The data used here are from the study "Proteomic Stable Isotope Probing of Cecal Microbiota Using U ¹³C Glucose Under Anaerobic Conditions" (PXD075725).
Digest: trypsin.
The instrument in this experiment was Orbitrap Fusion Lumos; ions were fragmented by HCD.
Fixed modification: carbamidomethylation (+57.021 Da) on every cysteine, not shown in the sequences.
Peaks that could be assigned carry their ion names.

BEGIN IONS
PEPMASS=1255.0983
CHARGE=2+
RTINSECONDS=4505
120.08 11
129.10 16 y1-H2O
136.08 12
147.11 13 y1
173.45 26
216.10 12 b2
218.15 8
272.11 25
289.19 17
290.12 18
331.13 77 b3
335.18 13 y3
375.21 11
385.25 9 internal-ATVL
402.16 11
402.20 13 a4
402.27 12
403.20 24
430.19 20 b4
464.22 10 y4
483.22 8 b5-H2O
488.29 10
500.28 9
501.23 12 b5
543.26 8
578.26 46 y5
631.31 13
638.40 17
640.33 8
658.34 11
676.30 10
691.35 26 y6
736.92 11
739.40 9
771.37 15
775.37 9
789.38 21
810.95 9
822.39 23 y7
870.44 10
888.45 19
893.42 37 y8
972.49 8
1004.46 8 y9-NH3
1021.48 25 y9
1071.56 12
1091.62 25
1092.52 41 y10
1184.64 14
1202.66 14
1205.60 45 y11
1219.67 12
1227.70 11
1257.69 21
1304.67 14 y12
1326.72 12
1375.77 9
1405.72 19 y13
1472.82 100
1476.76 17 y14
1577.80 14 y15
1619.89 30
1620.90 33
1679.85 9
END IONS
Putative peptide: TNDVAGDGTTTATVLAQAMINEGMK (confidence 99%)
Modified residues: none | Elemental formula: C102H173N29O40S2 | Monoisotopic mass: 2508.1836 Da | Share of listed intensity explained: 44% | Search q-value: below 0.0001